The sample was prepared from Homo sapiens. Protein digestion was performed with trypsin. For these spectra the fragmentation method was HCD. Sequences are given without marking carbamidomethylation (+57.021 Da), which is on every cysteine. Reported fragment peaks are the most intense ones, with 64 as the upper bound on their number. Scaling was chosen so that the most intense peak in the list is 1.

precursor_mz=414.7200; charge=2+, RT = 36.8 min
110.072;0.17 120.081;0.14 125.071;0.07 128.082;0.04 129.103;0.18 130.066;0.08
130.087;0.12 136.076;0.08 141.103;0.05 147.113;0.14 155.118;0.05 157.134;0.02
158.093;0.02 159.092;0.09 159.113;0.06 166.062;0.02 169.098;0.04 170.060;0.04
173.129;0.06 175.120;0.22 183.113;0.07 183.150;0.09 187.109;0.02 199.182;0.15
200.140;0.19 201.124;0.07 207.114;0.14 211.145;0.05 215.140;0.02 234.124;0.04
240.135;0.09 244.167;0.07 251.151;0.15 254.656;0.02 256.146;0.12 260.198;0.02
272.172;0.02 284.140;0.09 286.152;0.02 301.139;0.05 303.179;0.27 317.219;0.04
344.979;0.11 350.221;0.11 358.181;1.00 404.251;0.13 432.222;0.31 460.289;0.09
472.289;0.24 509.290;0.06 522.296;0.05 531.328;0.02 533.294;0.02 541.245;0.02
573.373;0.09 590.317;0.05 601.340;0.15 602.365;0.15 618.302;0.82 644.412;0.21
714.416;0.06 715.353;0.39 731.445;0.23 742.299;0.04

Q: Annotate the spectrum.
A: 158.093 y1-NH3, 159.092 imm. W, 175.120 y1, 183.150 a2, 211.145 b2, 256.146 internal PW-CO, 284.140 internal PW, 286.152 y2-NH3, 301.139 y4-NH3^2, 303.179 y2, 358.181 y5^2, 432.222 y3, 541.245 internal PWEQ, 618.302 y4, 715.353 y5

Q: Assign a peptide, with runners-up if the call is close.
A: LPWEQR [90%]

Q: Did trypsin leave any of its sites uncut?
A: The peptide contains none.

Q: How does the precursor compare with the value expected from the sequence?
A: The theoretical value, m/z 414.7218, yields a relative error of -4.3 ppm.